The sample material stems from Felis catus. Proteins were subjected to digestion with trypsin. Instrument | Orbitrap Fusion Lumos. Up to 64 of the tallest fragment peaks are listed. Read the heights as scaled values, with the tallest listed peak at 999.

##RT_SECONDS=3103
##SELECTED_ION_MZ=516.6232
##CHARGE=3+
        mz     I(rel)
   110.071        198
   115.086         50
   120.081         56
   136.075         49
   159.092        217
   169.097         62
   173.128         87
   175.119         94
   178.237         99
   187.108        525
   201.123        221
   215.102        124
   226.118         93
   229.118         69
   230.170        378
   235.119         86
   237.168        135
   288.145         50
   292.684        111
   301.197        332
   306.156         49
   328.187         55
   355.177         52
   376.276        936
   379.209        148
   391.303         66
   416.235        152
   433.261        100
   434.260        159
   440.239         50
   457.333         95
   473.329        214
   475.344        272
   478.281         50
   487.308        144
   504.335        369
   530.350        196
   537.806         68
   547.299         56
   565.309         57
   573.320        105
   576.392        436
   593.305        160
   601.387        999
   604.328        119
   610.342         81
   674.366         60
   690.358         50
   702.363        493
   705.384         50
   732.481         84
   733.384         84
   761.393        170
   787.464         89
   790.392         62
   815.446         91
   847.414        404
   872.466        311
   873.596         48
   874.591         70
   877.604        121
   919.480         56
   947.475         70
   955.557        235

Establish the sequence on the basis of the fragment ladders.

The precursor's neutral mass is 1546.848 Da, given m/z 516.6232 and charge 3+.

The y series goes from the C-terminus, and its starting value is water plus a proton (19.018):
y1 376.276: +357.258 = K(+229.16)
y2 504.335: +128.059 = Q
y3 601.387: +97.052 = P
y4 787.464: +186.077 = W
y6 955.557: +168.093 = a mass that would fit A + P
Subtracting the last y ion from MH+: 592.30 = a stretch of undetermined residues

b series, N-terminal residue first, counted from a proton (1.007):
b2 215.102: +214.095 = a mass that would fit D + V
b3 328.187: +113.085 = L/I
b5 593.305: +265.118 = a mass that would fit H + Q
b6 690.358: +97.053 = P
b7 761.393: +71.035 = A
b8 947.475: +186.082 = W
Subtracting water and the last b ion from MH+: 582.37 = a stretch of undetermined residues

So far the sequence reads (214.095 Da)L(265.118 Da)PAWPQK[+229.1629], with masses in place of the unread parts. Each L may be isoleucine.

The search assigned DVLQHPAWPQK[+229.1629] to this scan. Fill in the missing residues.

214.095: DV, 214.095 by calculation
265.118: QH, 265.117 by calculation
Its calculated mass is 1546.846 Da, and the precursor gives 1546.848.

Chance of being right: 99%
Peaks accounted for:
- 110.071: imm(H)
- 159.092: imm(W)
- 169.097: int. PA
- 187.108: a2
- 215.102: b2
- 226.118: int. PQ
- 230.170: intact tag
- 235.119: int. HP
- 292.684: y3-NH3(2+)
- 301.197: y3(2+)
- 306.156: int. HPA
- 328.187: b3
- 355.177: int. PAW
- 376.276: y1
- 379.209: int. LQH
- 478.281: y6(2+)
- 487.308: y2-NH3
- 504.335: y2
- 565.309: a5
- 593.305: b5
- 601.387: y3
- 690.358: b6
- 761.393: b7
- 787.464: y4
- 919.480: a8
- 947.475: b8
- 955.557: y6